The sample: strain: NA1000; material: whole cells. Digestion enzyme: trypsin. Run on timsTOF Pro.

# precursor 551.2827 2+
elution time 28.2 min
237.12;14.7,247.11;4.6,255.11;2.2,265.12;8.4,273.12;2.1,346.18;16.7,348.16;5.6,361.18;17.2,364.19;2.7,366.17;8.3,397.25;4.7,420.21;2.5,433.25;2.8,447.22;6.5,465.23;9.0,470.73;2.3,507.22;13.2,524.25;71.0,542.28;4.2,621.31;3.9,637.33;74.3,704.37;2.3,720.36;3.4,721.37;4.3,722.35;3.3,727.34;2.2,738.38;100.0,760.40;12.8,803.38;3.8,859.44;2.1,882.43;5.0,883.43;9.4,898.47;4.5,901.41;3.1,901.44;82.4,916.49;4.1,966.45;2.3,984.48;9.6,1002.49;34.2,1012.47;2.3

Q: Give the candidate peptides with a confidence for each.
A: VTYTLYADR (0.99)

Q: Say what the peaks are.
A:
- int(TY-CO), 237.12
- int(TY-H2O), 247.11
- int(TY), 265.12
- y2-NH3, 273.12
- b3-H2O, 346.18
- int(TYT-H2O), 348.16
- y3, 361.18
- b3, 364.19
- int(TYT), 366.17
- b4-H2O, 447.22
- b4, 465.23
- y4-NH3, 507.22
- y4, 524.25
- prec-H2O(2+), 542.28
- y5, 637.33
- y6, 738.38
- y7-H2O, 883.43
- y7, 901.44
- y8-H2O, 984.48
- y8, 1002.49

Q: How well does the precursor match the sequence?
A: The expected m/z is 551.2824, making the error +0.6 ppm.

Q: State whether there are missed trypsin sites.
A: The peptide contains none.

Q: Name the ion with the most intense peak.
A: m/z 738.38: y6, the last 6 residues (TLYADR), charge 1+.

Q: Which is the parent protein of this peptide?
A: M61 glycyl aminopeptidase (CCNA_02622, A0A0H3CCL1), residues 113 to 121.